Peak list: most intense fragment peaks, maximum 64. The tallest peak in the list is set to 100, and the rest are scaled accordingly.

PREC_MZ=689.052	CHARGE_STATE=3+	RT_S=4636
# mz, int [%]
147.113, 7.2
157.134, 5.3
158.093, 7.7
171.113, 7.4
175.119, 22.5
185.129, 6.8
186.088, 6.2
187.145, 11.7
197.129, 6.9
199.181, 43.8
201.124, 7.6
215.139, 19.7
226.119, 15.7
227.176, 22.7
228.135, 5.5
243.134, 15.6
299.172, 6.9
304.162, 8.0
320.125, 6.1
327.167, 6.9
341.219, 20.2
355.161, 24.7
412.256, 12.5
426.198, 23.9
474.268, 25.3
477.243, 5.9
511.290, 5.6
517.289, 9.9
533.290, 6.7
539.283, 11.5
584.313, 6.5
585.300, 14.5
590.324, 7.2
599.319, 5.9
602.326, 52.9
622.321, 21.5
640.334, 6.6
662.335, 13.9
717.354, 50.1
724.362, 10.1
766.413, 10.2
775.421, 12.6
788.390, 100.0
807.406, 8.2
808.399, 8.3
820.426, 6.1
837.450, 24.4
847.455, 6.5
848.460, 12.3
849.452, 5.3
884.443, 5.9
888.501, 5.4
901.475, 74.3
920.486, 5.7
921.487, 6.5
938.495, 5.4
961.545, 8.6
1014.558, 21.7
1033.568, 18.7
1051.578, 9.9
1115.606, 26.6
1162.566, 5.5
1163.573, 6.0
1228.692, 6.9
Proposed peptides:
* LINAPQEALTILADQGLER	0.99
Modified residues: none | Formula: C90H153N25O30 | Explained intensity: 78% | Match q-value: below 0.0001 | Measured neutral mass: 2064.134 Da
Fragment assignments:
AL-CO internal 157.134
y_1-NH3+ 158.093
GL internal 171.113
y_1+ 175.119
AL internal 185.129
NA internal 186.088
LT-CO internal 187.145
LT-H2O internal 197.129
a_2+ 199.181
LT internal 215.139
PQ internal 226.119
b_2+ 227.176
IN internal 228.135
LE internal 243.134
INA internal 299.172
y_2+ 304.162
b_3+ 341.219
PQE internal 355.161
b_4+ 412.256
APQE internal 426.198
y_4+ 474.268
PQEAL internal 539.283
y_5-H2O+ 584.313
y_5-NH3+ 585.300
y_5+ 602.326
PQEALT internal 640.334
y_6+ 717.354
b_7+ 766.413
y_7+ 788.390
b_8-NH3+ 820.426
b_8+ 837.450
y_8-NH3+ 884.443
y_8+ 901.475
y_9+ 1014.558
b_10-H2O+ 1033.568
b_10+ 1051.578
y_10+ 1115.606
y_11+ 1228.692

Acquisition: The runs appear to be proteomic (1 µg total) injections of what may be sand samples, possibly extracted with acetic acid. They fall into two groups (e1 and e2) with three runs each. The digest was prepared with trypsin. Method used for fragmentation: HCD.